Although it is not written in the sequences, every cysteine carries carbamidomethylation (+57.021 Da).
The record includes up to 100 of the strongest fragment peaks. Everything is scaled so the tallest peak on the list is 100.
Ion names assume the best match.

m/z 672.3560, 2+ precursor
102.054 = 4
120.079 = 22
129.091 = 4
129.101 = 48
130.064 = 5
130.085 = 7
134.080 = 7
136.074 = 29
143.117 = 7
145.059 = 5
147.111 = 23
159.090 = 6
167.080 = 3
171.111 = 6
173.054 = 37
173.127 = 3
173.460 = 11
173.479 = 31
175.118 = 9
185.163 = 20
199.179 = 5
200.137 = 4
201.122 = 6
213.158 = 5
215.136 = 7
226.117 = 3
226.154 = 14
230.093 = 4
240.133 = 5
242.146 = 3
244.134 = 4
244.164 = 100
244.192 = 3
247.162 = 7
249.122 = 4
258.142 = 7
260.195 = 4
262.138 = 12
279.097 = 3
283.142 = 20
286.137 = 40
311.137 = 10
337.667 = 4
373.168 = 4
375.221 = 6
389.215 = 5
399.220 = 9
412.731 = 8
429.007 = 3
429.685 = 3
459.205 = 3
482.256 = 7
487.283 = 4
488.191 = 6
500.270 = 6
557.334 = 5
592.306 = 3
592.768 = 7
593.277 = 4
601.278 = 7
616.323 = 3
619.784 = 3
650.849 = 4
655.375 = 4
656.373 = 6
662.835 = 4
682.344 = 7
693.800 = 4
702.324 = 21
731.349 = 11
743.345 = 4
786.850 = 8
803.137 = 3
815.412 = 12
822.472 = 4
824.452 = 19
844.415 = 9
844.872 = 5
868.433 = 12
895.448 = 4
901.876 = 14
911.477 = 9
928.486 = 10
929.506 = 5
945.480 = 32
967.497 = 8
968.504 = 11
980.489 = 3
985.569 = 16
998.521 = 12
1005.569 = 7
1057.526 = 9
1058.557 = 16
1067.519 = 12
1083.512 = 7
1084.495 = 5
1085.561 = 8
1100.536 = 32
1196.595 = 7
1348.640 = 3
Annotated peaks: imm. E (102.054) | y1-18 (129.101) | y1-17 (130.085) | a1 (145.059) | y1 (147.111) | b1 (173.054) | y2-18 (226.154) | y2 (244.164) | a2 (258.142) | b2 (286.137) | internal DEK (373.168) | b3 (399.220) | internal TLDE (459.205) | b4-18 (482.256) | y4 (487.283) | internal DEKD (488.191) | b4 (500.270) | y5 (616.323) | y6 (731.349) | y8 (945.480) | b8-18 (967.497) | y9 (1058.557) | b9-17 (1083.512) | b9 (1100.536)
Top hit: (carb)-ELLTLDEKDPK
How sure: 90%
Modifications: carbamylation on the N-terminus
Calculated mass: 1342.6980 Da
Mass error: -0.4 ppm
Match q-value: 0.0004
Protein: Small ribosomal subunit protein uS4 (ROHU_016796, A0A498NIR7)
Protein positions: 59-69
Order not shown by the fragments: K8-D9

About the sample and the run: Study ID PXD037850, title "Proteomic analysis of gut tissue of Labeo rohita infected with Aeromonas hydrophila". The biological material was derived from Labeo rohita. Protein digestion was performed with trypsin. MS2 spectra: HCD, acquired on Orbitrap Fusion.